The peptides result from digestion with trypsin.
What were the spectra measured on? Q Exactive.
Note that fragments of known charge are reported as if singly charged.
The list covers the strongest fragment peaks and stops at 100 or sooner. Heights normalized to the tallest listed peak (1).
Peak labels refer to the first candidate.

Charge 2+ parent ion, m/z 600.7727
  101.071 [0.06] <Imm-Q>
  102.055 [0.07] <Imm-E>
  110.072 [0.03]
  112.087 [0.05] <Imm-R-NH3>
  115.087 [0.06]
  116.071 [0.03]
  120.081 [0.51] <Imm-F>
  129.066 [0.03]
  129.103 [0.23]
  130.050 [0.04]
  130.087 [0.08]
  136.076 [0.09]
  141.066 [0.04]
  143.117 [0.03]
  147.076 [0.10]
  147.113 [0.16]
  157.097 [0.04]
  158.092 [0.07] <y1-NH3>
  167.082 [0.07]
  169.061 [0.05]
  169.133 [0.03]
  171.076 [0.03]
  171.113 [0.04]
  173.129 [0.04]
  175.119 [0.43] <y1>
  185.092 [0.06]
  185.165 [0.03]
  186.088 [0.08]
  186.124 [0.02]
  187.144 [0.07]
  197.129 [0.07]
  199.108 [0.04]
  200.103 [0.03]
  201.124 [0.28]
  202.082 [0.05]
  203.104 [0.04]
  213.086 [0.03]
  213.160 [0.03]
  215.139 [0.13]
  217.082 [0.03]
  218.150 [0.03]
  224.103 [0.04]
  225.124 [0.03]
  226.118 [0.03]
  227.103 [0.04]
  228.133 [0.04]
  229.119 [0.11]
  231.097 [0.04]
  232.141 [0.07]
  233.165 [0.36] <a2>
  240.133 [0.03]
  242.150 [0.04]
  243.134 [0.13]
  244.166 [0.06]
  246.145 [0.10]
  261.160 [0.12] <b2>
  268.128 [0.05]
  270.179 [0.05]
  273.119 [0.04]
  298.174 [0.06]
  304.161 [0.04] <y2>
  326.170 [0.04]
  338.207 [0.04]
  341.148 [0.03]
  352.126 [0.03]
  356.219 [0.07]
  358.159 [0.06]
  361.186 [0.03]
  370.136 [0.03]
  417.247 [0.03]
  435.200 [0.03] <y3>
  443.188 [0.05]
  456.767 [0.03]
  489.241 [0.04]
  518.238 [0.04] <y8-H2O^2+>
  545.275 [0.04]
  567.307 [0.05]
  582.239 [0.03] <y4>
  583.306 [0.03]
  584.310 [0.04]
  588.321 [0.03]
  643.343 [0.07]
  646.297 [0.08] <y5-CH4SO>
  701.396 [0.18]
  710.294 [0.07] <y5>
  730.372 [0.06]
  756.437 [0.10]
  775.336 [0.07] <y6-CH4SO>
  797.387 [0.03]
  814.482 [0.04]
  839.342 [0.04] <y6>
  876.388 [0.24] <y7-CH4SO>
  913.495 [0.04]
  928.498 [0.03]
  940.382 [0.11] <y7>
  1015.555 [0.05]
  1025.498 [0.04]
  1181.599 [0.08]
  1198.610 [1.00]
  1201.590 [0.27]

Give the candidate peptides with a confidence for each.
1. FLTEQM[+15.9949]MER	probable, 95%

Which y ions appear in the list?
y1, y2, y3, y4, y5, y6 and y7.

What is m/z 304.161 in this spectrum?
m/z 304.161 corresponds to y2, i.e. the last 2 residues (ER), charge 1+.